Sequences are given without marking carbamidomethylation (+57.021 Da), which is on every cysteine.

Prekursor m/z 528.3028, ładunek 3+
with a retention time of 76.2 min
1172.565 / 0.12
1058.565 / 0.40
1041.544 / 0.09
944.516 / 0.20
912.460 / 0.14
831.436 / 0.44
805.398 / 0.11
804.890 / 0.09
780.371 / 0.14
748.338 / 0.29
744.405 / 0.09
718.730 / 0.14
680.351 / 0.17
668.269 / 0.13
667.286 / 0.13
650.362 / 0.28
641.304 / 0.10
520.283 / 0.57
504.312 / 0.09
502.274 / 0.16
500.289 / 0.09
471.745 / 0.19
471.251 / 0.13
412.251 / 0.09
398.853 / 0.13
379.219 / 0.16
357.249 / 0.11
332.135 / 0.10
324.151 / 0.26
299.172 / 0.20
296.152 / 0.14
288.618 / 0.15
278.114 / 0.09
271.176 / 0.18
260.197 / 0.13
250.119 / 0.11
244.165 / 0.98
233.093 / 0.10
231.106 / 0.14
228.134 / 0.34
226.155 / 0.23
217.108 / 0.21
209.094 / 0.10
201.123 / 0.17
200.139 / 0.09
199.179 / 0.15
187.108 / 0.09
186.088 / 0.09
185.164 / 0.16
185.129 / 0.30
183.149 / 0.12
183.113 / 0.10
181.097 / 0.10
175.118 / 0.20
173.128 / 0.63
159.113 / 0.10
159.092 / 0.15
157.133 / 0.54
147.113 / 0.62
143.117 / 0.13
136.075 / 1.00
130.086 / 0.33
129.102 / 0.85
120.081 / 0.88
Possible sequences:
  LAGGLINLSELHAFK: confident
Mods: none | Molecular formula: C73H119N19O20 | Monoisotopic mass: 1581.8879 Da | Precursor error: -0.8 ppm | Bonds covered: 10 of 14 | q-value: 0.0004 | Source protein: Globin domain-containing protein (LOC127357144, A0A8P4KH56) | Taxon: Dicentrarchus labrax | Precursor neutral mass: 1581.887 Da | Cleavage: one end was not made by the enzyme | Stretches of unproven order: L1-A2, E10-L11, A13-F14
Labelled peaks: 120.081 = Imm-F, 129.102 = y1-H2O, 147.113 = y1, 157.133 = a2, 831.436 = y7, 1058.565 = y9, 228.134 = internal GGL, 130.086 = y1-NH3, 185.129 = b2, 299.172 = b4, 944.516 = y8, 271.176 = a4, 502.274 = y4, 183.113 = y3²⁺, 186.088 = internal AGG, 744.405 = y6, 412.251 = b5, 1041.544 = y9-NH3

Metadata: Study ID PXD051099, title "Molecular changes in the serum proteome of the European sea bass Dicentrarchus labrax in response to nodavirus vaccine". Source organism: Dicentrarchus labrax. Sample conditions: material: blood serum. Enzymatic digestion was performed using trypsin. Acquisition was done on Orbitrap Exploris 480.